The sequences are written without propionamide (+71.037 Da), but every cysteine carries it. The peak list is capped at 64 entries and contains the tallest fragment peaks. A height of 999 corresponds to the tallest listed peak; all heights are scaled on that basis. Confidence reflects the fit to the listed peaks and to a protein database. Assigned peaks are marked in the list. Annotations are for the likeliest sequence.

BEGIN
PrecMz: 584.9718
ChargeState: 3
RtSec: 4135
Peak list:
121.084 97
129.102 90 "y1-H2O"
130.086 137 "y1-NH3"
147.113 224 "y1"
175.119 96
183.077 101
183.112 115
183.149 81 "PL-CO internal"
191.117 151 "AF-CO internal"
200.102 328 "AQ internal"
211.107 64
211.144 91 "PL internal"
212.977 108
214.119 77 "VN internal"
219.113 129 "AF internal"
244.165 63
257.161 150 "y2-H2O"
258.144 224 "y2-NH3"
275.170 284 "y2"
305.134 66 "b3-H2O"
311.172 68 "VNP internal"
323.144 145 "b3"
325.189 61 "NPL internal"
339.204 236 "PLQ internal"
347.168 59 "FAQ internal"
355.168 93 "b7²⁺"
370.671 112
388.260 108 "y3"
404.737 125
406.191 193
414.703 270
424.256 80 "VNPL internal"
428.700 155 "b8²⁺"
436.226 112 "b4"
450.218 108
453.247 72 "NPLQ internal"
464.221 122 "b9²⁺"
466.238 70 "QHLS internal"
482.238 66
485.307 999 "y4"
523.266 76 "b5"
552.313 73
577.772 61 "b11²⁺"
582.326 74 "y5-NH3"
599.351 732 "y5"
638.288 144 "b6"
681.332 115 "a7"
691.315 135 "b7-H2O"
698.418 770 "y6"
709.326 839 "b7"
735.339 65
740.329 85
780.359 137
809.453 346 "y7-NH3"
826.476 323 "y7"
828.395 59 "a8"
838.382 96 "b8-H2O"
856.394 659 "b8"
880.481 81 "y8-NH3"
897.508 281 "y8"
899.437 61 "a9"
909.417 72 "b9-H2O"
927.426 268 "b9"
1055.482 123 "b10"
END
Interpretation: GQHLSDAFAQVNPLQK, 99%
Chemical formula: C77H121N23O24 | Error: -1.1 ppm | Matched intensity: 84% | Bonds covered: 13 of 15 | From protein: Glutathione S-transferase theta-1 (GSTT1, Q2NL00) | Residues: 38-53 | Species: Bos taurus | Measured neutral mass: 1751.894 Da | Residues the ladder does not order: G1-H3

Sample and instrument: Source species: Bos taurus. Sample conditions: strain: German Holstein; material: kidney cortex and medulla; medium: total mixed ration, 15% crude protein. Protease for the digest: trypsin. Source instrument: Q Exactive HF.